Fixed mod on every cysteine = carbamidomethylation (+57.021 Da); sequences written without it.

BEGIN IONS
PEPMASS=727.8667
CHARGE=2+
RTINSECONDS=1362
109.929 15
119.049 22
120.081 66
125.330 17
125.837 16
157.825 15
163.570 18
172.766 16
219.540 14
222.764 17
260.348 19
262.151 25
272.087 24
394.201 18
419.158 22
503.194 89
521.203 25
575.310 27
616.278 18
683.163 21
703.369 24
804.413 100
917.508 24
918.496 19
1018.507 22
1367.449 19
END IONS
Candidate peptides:
1) CYLTLTQALESR (fairly high)
PTMs: only the fixed ones
Elemental formula: C62H103N17O21S
Monoisotopic mass: 1453.7235 Da
Mass error: -3.2 ppm
Bond coverage: 5 of 11
From protein: Dynein heavy chain, cytoplasmic (dhcA, P34036)
Residues: 1956-1967
Precursor neutral mass: 1453.719 Da
Labelled peaks: [(262.151, "y2 +SR"), (575.310, "y5 +ALE"), (703.369, "y6 +Q"), (804.413, "y7 +T"), (917.508, "y8 +L"), (394.201, "y7-NH3²⁺")]

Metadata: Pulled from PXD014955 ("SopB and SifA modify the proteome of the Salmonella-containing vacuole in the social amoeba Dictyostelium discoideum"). The study's record names Dictyostelium discoideum and Salmonella enterica subsp. enterica serovar Typhimurium str. 14028S. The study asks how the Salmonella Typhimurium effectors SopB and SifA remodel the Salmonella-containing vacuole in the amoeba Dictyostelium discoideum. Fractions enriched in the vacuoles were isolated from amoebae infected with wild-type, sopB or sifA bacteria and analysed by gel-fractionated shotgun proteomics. The sample: fraction: gel slice 1. The protease here was trypsin. MS2 spectra: HCD, acquired on Q Exactive.